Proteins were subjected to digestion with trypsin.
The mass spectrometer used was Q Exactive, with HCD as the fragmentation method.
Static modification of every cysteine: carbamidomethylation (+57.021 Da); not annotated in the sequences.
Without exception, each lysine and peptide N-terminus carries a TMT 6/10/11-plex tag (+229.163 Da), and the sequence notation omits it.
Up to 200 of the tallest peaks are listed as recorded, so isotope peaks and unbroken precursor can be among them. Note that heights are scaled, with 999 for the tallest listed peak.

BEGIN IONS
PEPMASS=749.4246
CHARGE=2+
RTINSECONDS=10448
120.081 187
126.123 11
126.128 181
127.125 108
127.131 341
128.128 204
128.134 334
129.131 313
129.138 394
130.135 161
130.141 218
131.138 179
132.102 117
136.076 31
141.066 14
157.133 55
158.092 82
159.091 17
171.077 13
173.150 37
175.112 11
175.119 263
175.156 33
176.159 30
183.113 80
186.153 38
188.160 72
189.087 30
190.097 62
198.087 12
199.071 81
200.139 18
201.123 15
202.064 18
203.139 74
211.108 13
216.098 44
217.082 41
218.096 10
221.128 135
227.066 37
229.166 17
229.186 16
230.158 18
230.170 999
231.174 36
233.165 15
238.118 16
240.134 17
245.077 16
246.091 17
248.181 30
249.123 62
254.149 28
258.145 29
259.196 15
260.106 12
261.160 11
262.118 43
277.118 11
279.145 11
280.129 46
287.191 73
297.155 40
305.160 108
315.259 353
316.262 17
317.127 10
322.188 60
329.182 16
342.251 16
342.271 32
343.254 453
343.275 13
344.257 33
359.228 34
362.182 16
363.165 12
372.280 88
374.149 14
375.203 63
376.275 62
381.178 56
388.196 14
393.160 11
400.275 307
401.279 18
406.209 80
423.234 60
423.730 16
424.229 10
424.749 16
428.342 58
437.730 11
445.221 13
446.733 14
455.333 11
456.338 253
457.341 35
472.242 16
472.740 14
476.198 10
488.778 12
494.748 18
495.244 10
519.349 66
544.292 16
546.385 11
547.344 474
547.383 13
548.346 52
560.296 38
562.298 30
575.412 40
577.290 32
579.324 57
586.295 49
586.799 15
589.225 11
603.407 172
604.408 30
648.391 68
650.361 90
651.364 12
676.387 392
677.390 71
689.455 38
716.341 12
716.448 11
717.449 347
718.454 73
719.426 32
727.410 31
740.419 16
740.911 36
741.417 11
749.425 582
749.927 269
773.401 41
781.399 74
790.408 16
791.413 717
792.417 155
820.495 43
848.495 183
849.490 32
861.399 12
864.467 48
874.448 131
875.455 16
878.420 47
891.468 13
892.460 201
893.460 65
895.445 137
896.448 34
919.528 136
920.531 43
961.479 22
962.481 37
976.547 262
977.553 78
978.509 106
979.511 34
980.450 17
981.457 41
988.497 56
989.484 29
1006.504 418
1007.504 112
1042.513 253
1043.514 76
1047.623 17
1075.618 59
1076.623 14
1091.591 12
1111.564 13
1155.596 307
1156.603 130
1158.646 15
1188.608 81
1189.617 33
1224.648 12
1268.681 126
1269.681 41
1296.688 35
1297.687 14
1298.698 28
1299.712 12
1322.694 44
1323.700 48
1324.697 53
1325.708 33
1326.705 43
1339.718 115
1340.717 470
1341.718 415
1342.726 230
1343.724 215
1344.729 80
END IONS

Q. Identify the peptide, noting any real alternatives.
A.
1. LLFNMAGVTFR, probability 99%

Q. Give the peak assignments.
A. 120.081 -> F immonium; 126.123 -> reporter ion; 126.128 -> reporter ion; 127.125 -> reporter ion; 127.131 -> reporter ion; 128.128 -> reporter ion; 128.134 -> reporter ion; 129.131 -> reporter ion; 129.138 -> reporter ion; 130.135 -> reporter ion; 130.141 -> reporter ion; 131.138 -> reporter ion; 158.092 -> y1-NH3+; 175.119 -> y1+; 230.170 -> intact tag; 231.174 -> intact tag iso1; 240.134 -> internal-GVT-H2O; 258.145 -> internal-GVT; 260.106 -> internal-MAG; 305.160 -> y2-NH3+; 315.259 -> a1+; 316.262 -> a1+ iso1; 317.127 -> internal-NMA; 322.188 -> y2+; 329.182 -> internal-AGVT; 343.254 -> b1+; 344.257 -> b1+ iso1; 374.149 -> internal-NMAG; 375.203 -> internal-LFN; 393.160 -> internal-FNM; 406.209 -> y3-NH3+; 423.234 -> y3+; 428.342 -> a2+; 456.338 -> b2+; 457.341 -> b2+ iso1; 562.298 -> y5-NH3+; 575.412 -> a3+; 579.324 -> y5+; 603.407 -> b3+; 604.408 -> b3+ iso1; 650.361 -> y6+; 651.364 -> y6+ iso1; 689.455 -> a4+; 717.449 -> b4+; 718.454 -> b4+ iso1; 740.419 -> precursor-H2O++; 740.911 -> precursor-NH3++; 741.417 -> precursor-NH3++ iso1; 749.425 -> precursor++; 749.927 -> precursor++ iso1; 781.399 -> y7+; 820.495 -> a5+; 848.495 -> b5+; 878.420 -> y8-NH3+; 895.445 -> y8+; 896.448 -> y8+ iso1; 919.528 -> b6+; 920.531 -> b6+ iso1; 976.547 -> b7+; 977.553 -> b7+ iso1; 1042.513 -> y9+; 1043.514 -> y9+ iso1; 1047.623 -> a8+; 1075.618 -> b8+; 1076.623 -> b8+ iso1; 1155.596 -> y10+; 1156.603 -> y10+ iso1; 1158.646 -> b9-H2O+

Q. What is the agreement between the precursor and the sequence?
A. With a calculated m/z of 749.4261, the error comes to -2.0 ppm.